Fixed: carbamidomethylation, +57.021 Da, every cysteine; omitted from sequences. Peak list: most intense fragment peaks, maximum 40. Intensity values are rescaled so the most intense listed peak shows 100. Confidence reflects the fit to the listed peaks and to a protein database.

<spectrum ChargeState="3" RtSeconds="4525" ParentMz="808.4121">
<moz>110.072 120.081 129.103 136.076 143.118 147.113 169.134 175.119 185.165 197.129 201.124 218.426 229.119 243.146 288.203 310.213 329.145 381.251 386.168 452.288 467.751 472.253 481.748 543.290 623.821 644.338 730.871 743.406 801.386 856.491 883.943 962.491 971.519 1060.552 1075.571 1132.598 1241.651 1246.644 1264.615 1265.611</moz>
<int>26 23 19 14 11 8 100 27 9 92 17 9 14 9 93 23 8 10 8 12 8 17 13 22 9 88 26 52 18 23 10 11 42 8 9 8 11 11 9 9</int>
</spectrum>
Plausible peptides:
  TTLNHLHMLAGGVDSLEAMTRR [0.60]
Fragment matches: 110.07: H immonium, 175.12: y1, 623.82: b12^2, 730.87: b14^2, 1132.60: b10, 1246.64: b12

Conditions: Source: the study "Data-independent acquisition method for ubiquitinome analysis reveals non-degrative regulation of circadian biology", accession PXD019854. Species: Homo sapiens. The sample: strain: U2OS; material: cells; treatment: MG132 (proteasome inhibitor); dose: 10 µM; time: 4 h; medium: DMEM with 10% fetal bovine serum; extract: diGly (K-ε-GG) antibody enrichment; fraction: pool P1. Digestion of the proteins employed trypsin. Mass spectrometer: Q Exactive. Fragmentation method: HCD.